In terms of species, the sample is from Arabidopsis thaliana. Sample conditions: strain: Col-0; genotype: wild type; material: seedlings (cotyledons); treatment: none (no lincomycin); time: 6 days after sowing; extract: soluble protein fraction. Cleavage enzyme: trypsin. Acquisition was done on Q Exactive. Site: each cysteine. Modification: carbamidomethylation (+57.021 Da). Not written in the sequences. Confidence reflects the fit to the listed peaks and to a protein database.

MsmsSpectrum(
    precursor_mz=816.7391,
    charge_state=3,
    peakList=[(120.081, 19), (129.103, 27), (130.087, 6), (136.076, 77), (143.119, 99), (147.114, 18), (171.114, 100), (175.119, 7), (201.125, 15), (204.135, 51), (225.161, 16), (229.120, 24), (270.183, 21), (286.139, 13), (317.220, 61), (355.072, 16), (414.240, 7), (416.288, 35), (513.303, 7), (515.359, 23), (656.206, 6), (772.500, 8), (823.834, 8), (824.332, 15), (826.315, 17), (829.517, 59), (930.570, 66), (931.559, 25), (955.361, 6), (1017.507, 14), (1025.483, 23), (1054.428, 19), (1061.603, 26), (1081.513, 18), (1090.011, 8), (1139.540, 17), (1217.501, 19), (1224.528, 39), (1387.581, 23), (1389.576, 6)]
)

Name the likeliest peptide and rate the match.
AVVEGLGDHGCEYMTGGTVVVLGK [99%]

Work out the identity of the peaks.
[(171.114, "b2"), (143.119, "a2"), (136.076, "Y immonium"), (930.570, "y10"), (317.220, "y3"), (829.517, "y9"), (204.135, "y2"), (1224.528, "b12"), (416.288, "y4"), (129.103, "y1-H2O"), (1061.603, "y11"), (229.120, "VE internal"), (1025.483, "y20^2+"), (1387.581, "b13"), (515.359, "y5"), (270.183, "b3"), (147.114, "y1"), (1081.513, "y21-NH3^2+"), (1139.540, "y22^2+"), (201.125, "TV internal"), (286.139, "VEG internal"), (1090.011, "y21^2+"), (772.500, "y8"), (130.087, "y1-NH3")]

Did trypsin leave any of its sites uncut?
There are none.

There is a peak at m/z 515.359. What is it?
Ion: y5. m/z: 515.359. Corresponds to the last 5 residues (VVLGK), charge 1+.